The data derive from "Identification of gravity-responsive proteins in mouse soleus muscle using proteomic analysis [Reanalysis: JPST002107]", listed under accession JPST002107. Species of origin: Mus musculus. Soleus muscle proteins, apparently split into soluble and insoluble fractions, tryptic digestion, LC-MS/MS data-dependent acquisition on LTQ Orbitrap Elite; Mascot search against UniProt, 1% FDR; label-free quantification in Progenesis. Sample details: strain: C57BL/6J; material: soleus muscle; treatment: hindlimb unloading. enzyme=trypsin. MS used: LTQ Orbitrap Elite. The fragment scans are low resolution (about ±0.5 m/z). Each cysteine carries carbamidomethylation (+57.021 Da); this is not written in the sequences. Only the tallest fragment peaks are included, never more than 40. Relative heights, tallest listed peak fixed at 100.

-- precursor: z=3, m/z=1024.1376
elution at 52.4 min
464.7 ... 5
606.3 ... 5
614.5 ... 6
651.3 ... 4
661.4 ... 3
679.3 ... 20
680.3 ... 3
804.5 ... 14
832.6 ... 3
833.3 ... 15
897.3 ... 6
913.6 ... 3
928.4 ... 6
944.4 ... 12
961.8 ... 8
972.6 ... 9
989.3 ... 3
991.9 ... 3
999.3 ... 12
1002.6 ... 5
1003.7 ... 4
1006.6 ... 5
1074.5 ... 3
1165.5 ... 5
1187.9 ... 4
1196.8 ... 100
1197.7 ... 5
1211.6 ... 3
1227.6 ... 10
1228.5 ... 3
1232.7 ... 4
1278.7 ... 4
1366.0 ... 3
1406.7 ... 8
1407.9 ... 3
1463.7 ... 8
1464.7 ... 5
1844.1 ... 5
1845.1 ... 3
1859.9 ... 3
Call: GLP[+15.9949]GPP[+15.9949]GAP[+15.9949]GPQGFQGPP[+15.9949]GEPGEP[+15.9949]GGSGPMGPR
Certainty: 35%
Observed mass: 3069.391 Da
Fragment ions: 606.3 is y13++, 651.3 is a8, 661.4 is b8-H2O, 679.3 is b8, 680.3 is b8 M+1, 804.5 is y17++, 833.3 is y18++, 999.3 is y21++, 1074.5 is b12, 1196.8 is y25++, 1211.6 is y13, 1278.7 is b14, 1406.7 is b15, 1463.7 is b16, 1464.7 is b16 M+1, 1859.9 is b20